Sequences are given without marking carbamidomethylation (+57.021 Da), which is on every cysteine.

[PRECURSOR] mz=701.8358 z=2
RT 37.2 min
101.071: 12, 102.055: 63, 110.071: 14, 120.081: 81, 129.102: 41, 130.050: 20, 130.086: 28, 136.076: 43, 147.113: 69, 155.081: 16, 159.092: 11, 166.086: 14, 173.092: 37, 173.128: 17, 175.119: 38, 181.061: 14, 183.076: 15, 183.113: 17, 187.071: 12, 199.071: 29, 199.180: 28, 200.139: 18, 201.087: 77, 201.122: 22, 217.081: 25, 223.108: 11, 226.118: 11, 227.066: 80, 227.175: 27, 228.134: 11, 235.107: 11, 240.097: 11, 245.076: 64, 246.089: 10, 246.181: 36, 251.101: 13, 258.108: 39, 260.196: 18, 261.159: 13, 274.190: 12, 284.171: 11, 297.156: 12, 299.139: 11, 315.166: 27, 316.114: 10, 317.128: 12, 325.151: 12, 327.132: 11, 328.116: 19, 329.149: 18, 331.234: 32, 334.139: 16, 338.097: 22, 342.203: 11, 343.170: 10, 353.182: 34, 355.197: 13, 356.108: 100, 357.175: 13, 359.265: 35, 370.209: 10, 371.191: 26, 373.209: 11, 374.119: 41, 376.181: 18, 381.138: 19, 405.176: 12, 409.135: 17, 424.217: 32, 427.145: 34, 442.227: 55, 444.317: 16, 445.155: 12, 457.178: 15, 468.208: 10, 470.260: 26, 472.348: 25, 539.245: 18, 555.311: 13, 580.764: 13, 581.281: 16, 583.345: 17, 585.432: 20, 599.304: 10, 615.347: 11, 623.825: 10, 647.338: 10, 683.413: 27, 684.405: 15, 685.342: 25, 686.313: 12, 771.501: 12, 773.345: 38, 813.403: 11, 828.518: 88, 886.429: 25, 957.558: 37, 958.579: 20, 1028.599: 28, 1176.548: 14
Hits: {"LSNMAISFYNDK": "99%"}
Mods: none; Molecular formula: C62H95N15O20S; Mass error: -2.0 ppm; Explained intensity: 19%; Backbone bonds with an ion: 8 of 11; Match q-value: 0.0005
Matched peaks:
- 120.081: imm F
- 129.102: y(1)-H2O
- 130.086: y(1)-NH3
- 136.076: imm Y
- 147.113: y(1)
- 173.128: a(2)
- 183.113: b(2)-H2O
- 201.122: b(2)
- 297.156: b(3)-H2O
- 315.166: b(3)
- 376.181: y(3)
- 539.245: y(4)
- 686.313: y(5)
- 773.345: y(6)
- 886.429: y(7)

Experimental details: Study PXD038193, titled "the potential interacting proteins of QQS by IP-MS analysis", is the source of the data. Origin (species): Arabidopsis thaliana. Conditions of this sample: material: anthers; time: flower stage 12-15; genotype: QQS overexpression (35S:QQS-Flag); extract: anti-FLAG immunoprecipitation. Cleavage enzyme: trypsin. The instrument was LTQ, and the fragmentation method was HCD.